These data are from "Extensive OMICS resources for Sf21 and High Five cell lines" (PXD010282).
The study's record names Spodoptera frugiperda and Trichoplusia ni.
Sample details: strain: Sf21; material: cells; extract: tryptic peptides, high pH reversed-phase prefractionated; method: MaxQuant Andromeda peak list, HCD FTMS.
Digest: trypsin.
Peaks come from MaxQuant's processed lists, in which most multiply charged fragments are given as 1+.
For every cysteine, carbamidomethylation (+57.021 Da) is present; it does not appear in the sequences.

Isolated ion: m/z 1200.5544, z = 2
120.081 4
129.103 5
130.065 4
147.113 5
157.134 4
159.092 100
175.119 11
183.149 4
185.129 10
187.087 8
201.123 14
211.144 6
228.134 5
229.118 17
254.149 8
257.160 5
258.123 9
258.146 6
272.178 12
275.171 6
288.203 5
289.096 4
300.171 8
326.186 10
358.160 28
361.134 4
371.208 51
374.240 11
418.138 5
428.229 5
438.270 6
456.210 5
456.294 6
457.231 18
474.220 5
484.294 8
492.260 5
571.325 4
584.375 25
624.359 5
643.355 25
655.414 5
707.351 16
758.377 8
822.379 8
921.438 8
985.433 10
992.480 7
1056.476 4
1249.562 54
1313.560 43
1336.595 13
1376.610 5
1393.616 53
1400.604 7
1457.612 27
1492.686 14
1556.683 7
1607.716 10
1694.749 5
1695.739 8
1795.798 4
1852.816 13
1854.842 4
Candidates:
1) LAWLGTSDVGSPCAYDNTGM[Oxidation]LR | high, 99%
Modifications: oxidation on M20 | Calculated monoisotopic mass: 2399.0886 Da | Intensity explained: 67% | Backbone bonds with an ion: 14 of 21 | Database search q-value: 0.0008 | Order not fixed by the main ion series: L1-A2, G5-D8, P12-C13, N17-T18, G19-M20
Fragment matches: [(157.13, "a(2)"), (159.09, "imm. W"), (175.12, "y(1)"), (185.13, "b(2)"), (288.20, "y(2)"), (361.13, "internal-GTSD"), (371.21, "b(3)"), (428.23, "internal-AWLG"), (456.29, "a(4)"), (484.29, "b(4)"), (492.26, "y(4)"), (643.36, "y(6)-CH4SO"), (707.35, "y(6)"), (758.38, "y(7)-CH4SO"), (822.38, "y(7)"), (921.44, "y(8)-CH4SO"), (985.43, "y(8)"), (992.48, "y(9)-CH4SO"), (1056.48, "y(9)"), (1249.56, "y(11)-CH4SO"), (1313.56, "y(11)"), (1336.60, "y(12)-CH4SO"), (1393.62, "y(13)-CH4SO"), (1400.60, "y(12)"), (1457.61, "y(13)"), (1492.69, "y(14)-CH4SO"), (1556.68, "y(14)"), (1607.72, "y(15)-CH4SO"), (1694.75, "y(16)-CH4SO"), (1695.74, "y(16)-CH4SO M+1"), (1795.80, "y(17)-CH4SO"), (1852.82, "y(18)-CH4SO")]